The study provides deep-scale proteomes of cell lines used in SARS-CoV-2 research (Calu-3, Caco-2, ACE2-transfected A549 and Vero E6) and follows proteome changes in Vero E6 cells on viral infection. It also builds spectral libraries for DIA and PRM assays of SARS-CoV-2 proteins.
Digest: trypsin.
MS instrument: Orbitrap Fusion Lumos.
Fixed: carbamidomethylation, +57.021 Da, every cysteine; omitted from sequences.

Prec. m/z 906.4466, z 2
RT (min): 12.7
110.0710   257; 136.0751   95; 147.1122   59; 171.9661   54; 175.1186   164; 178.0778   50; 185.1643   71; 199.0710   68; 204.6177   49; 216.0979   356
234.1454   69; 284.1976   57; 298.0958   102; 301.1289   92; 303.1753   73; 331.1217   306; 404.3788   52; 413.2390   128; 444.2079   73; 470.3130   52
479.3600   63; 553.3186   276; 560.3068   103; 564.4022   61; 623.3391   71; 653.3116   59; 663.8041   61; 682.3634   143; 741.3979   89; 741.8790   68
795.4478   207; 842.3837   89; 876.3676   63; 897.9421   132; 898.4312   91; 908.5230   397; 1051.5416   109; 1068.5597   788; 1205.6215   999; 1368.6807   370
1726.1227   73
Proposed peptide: NTDLYHCLLEHLQR 0.99
Formula: C78H122N24O24S
Error: +0.1 ppm
Intensity explained: 78%
Bonds covered: 11 of 13
Neutral mass: 1810.879 Da
Order not shown by the fragments: N1-T2, H11-L12
Peaks accounted for: 1205.6215 y9; 1068.5597 y8; 908.5230 y7; 1368.6807 y10; 216.0979 b2; 331.1217 b3; 553.3186 y4; 110.0710 imm. H; 795.4478 y6; 175.1186 y1; 682.3634 y5; 897.9421 prec-NH3²⁺; 1051.5416 y8-NH3; 298.0958 int(HC); 136.0751 imm. Y; 301.1289 int(YH); 741.3979 y11²⁺; 303.1753 y2; 444.2079 b4; 199.0710 b2-NH3